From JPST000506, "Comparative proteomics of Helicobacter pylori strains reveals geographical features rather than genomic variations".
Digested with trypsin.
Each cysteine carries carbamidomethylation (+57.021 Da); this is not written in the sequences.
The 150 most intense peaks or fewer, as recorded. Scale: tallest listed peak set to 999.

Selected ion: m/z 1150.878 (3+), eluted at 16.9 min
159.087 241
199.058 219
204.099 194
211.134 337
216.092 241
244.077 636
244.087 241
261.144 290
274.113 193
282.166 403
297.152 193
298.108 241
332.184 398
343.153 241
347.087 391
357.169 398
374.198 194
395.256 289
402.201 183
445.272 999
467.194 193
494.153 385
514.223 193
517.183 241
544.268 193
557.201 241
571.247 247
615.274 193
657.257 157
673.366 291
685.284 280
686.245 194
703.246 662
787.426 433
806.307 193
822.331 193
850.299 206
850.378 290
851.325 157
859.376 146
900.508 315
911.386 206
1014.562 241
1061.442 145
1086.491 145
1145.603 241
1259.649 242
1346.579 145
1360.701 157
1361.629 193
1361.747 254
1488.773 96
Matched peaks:
- 332.184: y3 +ANK
- 445.272: y4 +I
- 673.366: y6 +EV
- 787.426: y7 +N
- 900.508: y8 +L
- 1014.562: y9 +N
- 1145.603: y10 +M
- 1259.649: y11 +N
- 1360.701: y12 +T
- 1488.773: y13 +Q
- 851.325: b7
- 1061.442: b9 +PL
- 557.201: b5-H2O
- 686.245: b6-H2O
Putative peptide: GELCDEFPLAIWQTGSGTQTNMNLNEVIANK, probability 0.90
PTMs: only the fixed ones; Formula: C148H232N40O51S2; From protein: Fumarate hydratase class II (fumC, A0A518YDL0); Protein positions: 82-112; Precursor neutral mass: 3449.612 Da